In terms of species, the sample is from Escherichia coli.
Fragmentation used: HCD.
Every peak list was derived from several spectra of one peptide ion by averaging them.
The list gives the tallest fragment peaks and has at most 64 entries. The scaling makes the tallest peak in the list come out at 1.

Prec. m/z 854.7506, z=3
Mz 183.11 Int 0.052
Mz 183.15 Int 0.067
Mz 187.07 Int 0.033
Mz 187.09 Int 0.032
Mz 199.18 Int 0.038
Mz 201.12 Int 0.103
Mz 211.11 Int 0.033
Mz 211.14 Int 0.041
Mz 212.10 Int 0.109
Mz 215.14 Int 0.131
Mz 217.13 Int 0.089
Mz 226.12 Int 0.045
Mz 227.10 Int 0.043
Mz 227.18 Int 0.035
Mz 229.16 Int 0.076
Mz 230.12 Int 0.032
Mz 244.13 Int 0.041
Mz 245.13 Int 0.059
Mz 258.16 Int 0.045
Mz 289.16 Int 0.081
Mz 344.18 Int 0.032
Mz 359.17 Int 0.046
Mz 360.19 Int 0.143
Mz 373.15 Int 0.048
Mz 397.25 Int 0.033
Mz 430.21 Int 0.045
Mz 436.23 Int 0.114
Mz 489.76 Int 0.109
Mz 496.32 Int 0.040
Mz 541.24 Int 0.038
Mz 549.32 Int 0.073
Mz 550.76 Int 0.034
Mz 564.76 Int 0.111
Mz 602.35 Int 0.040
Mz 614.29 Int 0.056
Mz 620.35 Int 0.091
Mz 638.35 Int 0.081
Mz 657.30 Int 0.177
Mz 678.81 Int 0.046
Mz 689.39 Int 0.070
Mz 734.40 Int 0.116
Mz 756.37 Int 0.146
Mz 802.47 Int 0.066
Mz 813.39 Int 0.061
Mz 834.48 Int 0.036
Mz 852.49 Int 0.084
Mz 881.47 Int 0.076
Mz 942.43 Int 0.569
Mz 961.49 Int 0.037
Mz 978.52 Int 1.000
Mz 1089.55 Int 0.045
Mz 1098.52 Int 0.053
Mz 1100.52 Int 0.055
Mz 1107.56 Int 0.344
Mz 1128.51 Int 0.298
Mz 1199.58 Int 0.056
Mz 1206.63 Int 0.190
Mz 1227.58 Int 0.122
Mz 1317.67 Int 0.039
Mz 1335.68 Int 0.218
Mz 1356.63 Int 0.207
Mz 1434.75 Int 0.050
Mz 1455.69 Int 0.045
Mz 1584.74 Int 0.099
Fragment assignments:
y(3) +GGR 289.16
y(4) +F 436.23
y(5) +L 549.32
y(6) +A 620.35
y(7) +N 734.40
y(8) +F 881.47
y(9) +P 978.52
y(9)²⁺ 489.76
y(10) +E 1107.56
y(11) +V 1206.63
y(12) +E 1335.68
y(13) +V 1434.75
b(6) 657.30
b(7) +V 756.37
b(8) +G 813.39
b(9) +E 942.43
b(10) +W 1128.51
b(10)²⁺ 564.76
b(11) +V 1227.58
b(11)²⁺ 614.29
b(12) +E 1356.63
b(12)²⁺ 678.81
b(13) +V 1455.69
b(14) +E 1584.74
y(9)-NH3 961.49
y(10)-H2O 1089.55
y(12)-H2O 1317.67
a(10) 1100.52
a(11) 1199.58
GE internal 187.07
PF-CO internal 217.13
EP internal 227.10
PF internal 245.13
PFN internal 359.17
GEW internal 373.15
PFNA internal 430.21
Ranking:
  DRGNVDVGEWVEVEPFNALFGGR (99%)
PTMs: none; Matched intensity: 75%; Bond coverage: 15 of 22; Order taken from the database: D1-D6, G21-R23